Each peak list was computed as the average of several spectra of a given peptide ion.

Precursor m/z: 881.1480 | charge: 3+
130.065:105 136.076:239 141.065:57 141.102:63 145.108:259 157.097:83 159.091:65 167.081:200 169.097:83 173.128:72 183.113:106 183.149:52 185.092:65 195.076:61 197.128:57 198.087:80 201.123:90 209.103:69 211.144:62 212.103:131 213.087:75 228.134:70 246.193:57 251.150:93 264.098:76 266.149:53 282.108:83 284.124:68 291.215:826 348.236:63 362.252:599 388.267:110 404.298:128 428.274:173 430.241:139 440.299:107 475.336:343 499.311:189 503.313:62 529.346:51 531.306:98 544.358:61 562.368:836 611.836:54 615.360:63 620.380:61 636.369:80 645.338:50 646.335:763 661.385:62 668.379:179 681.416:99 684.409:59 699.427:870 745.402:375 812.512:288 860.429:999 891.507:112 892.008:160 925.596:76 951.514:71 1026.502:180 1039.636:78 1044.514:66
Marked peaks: y1 (291.215); y2 (362.252); y3 (475.336); y4 (562.368); y5 (699.427); y6 (812.512); y7 (925.596); y8 (1039.636); y10 2+ (620.380); y12 2+ (684.409); y16 2+ (891.507); b3 (531.306); b4 (646.335); b5 (745.402); b6 (860.429); b8 (1044.514); y4-H2O (544.358); y5-H2O (681.416); b8-H2O (1026.502); a3 (503.313); int(PS-CO) (157.097); int(PS-H2O) (167.081); int(SL-CO) (173.128); int(SL-H2O) (183.113); int(PS) (185.092); int(SL) (201.123); int(DP) (213.087); int(LN) (228.134); int(IH) (251.150); cleaved tag (145.108); y16 2+ isotope (892.008)
Proposed sequence: [iTRAQ4plex]-LLC[Carbamidomethyl]DVDPSVMGASLNLIHSIAK[iTRAQ4plex]
Match confidence: near certain, 99%
Modified residues: an iTRAQ 4-plex tag on the N-terminus, carbamidomethylation on C3 and an iTRAQ 4-plex tag on K22
Theoretical neutral mass: 2640.4223 Da
Order taken from the database: L1-C3, P7-S8, V9-M10, G11-A12, S13-L14

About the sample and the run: Source species: Plasmodium falciparum. Fragmentation used: HCD.